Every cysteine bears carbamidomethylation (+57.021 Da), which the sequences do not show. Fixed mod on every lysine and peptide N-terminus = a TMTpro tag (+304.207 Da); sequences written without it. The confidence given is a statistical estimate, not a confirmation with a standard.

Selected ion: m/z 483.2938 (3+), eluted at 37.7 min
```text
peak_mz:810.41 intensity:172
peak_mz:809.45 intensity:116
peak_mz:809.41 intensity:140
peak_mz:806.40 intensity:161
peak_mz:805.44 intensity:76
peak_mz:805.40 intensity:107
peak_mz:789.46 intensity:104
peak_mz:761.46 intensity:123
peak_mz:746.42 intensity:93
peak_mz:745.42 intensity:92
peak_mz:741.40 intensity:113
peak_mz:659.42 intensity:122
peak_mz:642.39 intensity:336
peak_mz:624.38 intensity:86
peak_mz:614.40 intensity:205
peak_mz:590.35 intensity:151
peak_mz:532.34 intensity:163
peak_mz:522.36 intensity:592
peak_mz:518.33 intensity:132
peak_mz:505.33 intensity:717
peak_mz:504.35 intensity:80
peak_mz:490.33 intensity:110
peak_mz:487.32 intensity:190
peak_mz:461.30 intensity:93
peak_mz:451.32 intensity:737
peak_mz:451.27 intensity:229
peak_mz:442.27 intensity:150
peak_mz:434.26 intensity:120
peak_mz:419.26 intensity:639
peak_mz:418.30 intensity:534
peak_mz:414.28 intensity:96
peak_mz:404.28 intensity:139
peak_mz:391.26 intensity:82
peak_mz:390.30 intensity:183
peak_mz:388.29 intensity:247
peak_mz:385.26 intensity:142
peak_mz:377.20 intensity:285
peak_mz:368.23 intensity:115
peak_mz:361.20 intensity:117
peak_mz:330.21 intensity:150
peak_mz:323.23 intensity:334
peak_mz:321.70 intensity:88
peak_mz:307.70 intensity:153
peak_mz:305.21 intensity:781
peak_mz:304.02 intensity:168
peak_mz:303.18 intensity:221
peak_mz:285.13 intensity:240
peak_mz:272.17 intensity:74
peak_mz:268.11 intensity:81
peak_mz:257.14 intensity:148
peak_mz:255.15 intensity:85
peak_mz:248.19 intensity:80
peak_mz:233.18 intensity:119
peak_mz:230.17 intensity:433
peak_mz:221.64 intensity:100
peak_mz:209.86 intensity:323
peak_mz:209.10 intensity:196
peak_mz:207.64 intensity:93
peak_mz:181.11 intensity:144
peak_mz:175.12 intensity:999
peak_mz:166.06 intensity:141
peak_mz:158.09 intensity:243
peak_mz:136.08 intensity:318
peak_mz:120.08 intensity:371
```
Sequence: LSHFHAK
P(correct): 0.99
Mods: only the fixed ones
Elemental formula: C55[13C]14H108N14[15N]4O15
Theoretical neutral mass: 1446.8593 Da
Precursor error: +0.2 ppm
Share of listed intensity explained: 38%
Backbone bonds with an ion: 6 of 6
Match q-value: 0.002
Measured neutral mass: 1446.860 Da
Order taken from the database: none
Labelled peaks:
```text
peak_mz:810.41 intensity:172 annotation:none
peak_mz:809.45 intensity:116 annotation:none
peak_mz:809.41 intensity:140 annotation:none
peak_mz:806.40 intensity:161 annotation:none
peak_mz:805.44 intensity:76 annotation:none
peak_mz:805.40 intensity:107 annotation:none
peak_mz:789.46 intensity:104 annotation:b4
peak_mz:761.46 intensity:123 annotation:a4
peak_mz:746.42 intensity:93 annotation:none
peak_mz:745.42 intensity:92 annotation:none
peak_mz:741.40 intensity:113 annotation:none
peak_mz:659.42 intensity:122 annotation:y3
peak_mz:642.39 intensity:336 annotation:b3
peak_mz:624.38 intensity:86 annotation:b3-H2O
peak_mz:614.40 intensity:205 annotation:a3
peak_mz:590.35 intensity:151 annotation:none
peak_mz:532.34 intensity:163 annotation:none
peak_mz:522.36 intensity:592 annotation:y2
peak_mz:518.33 intensity:132 annotation:none
peak_mz:505.33 intensity:717 annotation:b2
peak_mz:504.35 intensity:80 annotation:y2-H2O
peak_mz:490.33 intensity:110 annotation:none
peak_mz:487.32 intensity:190 annotation:b2-H2O
peak_mz:461.30 intensity:93 annotation:none
peak_mz:451.32 intensity:737 annotation:y1
peak_mz:451.27 intensity:229 annotation:none
peak_mz:442.27 intensity:150 annotation:none
peak_mz:434.26 intensity:120 annotation:none
peak_mz:419.26 intensity:639 annotation:none
peak_mz:418.30 intensity:534 annotation:b1
peak_mz:414.28 intensity:96 annotation:none
peak_mz:404.28 intensity:139 annotation:none
peak_mz:391.26 intensity:82 annotation:none
peak_mz:390.30 intensity:183 annotation:a1
peak_mz:388.29 intensity:247 annotation:none
peak_mz:385.26 intensity:142 annotation:none
peak_mz:377.20 intensity:285 annotation:none
peak_mz:368.23 intensity:115 annotation:none
peak_mz:361.20 intensity:117 annotation:none
peak_mz:330.21 intensity:150 annotation:y3++
peak_mz:323.23 intensity:334 annotation:none
peak_mz:321.70 intensity:88 annotation:b3++
peak_mz:307.70 intensity:153 annotation:none
peak_mz:305.21 intensity:781 annotation:intact tag
peak_mz:304.02 intensity:168 annotation:none
peak_mz:303.18 intensity:221 annotation:none
peak_mz:285.13 intensity:240 annotation:none
peak_mz:272.17 intensity:74 annotation:none
peak_mz:268.11 intensity:81 annotation:none
peak_mz:257.14 intensity:148 annotation:none
peak_mz:255.15 intensity:85 annotation:none
peak_mz:248.19 intensity:80 annotation:none
peak_mz:233.18 intensity:119 annotation:none
peak_mz:230.17 intensity:433 annotation:none
peak_mz:221.64 intensity:100 annotation:none
peak_mz:209.86 intensity:323 annotation:none
peak_mz:209.10 intensity:196 annotation:none
peak_mz:207.64 intensity:93 annotation:none
peak_mz:181.11 intensity:144 annotation:none
peak_mz:175.12 intensity:999 annotation:none
peak_mz:166.06 intensity:141 annotation:none
peak_mz:158.09 intensity:243 annotation:none
peak_mz:136.08 intensity:318 annotation:none
peak_mz:120.08 intensity:371 annotation:imm(F)
```

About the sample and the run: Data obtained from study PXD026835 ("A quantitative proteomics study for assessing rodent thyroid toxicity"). Origin (species): Rattus norvegicus. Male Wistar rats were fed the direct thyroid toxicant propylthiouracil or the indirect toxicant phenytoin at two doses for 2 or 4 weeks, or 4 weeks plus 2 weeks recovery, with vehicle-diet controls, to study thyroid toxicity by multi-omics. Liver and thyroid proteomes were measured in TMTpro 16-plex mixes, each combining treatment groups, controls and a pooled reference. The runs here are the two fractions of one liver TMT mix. The sample: strain: Wistar (RjHan:WI), male; material: liver; fraction: 1. Digestion was done with trypsin. Instrument used: Q Exactive HF. Fragmentation used: HCD.